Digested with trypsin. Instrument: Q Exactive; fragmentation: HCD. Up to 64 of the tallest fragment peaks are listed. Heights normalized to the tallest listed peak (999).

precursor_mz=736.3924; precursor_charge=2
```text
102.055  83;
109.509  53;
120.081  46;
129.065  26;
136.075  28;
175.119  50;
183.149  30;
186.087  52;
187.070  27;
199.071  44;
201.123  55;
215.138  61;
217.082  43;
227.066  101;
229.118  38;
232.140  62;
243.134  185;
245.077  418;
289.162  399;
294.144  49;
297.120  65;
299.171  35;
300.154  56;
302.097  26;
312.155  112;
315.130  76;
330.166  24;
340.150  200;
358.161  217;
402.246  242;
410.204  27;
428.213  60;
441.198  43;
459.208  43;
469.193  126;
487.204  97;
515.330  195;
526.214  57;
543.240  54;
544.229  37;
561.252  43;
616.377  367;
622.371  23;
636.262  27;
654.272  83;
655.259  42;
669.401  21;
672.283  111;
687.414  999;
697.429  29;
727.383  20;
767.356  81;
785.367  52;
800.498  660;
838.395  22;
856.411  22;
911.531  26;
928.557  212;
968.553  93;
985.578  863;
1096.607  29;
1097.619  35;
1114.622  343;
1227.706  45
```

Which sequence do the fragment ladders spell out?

The precursor appears at m/z 736.3924 with charge 2+; its neutral mass is 1470.770 Da.

y series, C-terminal residue first, counted from water plus a proton (19.018):
y1 175.119: +156.101 = R
y2 232.140: +57.021 = G
y3 289.162: +57.022 = G
y4 402.246: +113.084 = L/I
y5 515.330: +113.084 = L/I
y6 616.377: +101.047 = T
y7 687.414: +71.037 = A
y8 800.498: +113.084 = L/I
y9 928.557: +128.059 = Q
y10 985.578: +57.021 = G
y11 1114.622: +129.044 = E
y12 1227.706: +113.084 = L/I
Final y -> MH+: 244.07 = possibly D + E, or M(+15.99) + P (order not shown)

The b series goes from the N-terminus, and its starting value is a proton (1.007):
b2 245.077: +244.070 = possibly D + E, or M(+15.99) + P (order not shown)
b3 358.161: +113.084 = L/I
b4 487.204: +129.043 = E
b5 544.229: +57.025 = G
b6 672.283: +128.054 = Q
b7 785.367: +113.084 = L/I
b8 856.411: +71.044 = A

From these steps alone: <244.070>LEGQLATLLGGR. Each L may be isoleucine.

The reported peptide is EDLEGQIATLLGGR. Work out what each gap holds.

244.070: ED, 244.070 by calculation
The whole peptide comes to 1470.768 Da, against 1470.770 measured.

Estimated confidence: 99%
Annotation:
mz,ion
102.06,a1
175.12,y1
186.09,internal-GQ
187.07,internal-EG
201.12,internal-DL-CO
215.14,internal-TL
217.08,a2
227.07,b2-H2O
229.12,internal-DL
232.14,y2
243.13,internal-LE
245.08,b2
289.16,y3
297.12,internal-EGQ-H2O
299.17,internal-GQI
300.15,internal-LEG
315.13,internal-EGQ
330.17,a3
340.15,b3-H2O
358.16,b3
402.25,y4
428.21,internal-LEGQ
459.21,a4
469.19,b4-H2O
487.20,b4
515.33,y5
526.21,b5-H2O
544.23,b5
616.38,y6
654.27,b6-H2O
655.26,b6-NH3
669.40,y7-H2O
672.28,b6
687.41,y7
727.38,p-H2O^2
767.36,b7-H2O
785.37,b7
800.50,y8
838.40,b8-H2O
856.41,b8
911.53,y9-NH3
928.56,y9
968.55,y10-NH3
985.58,y10
1096.61,y11-H2O
1097.62,y11-H2O isotope
1114.62,y11
1227.71,y12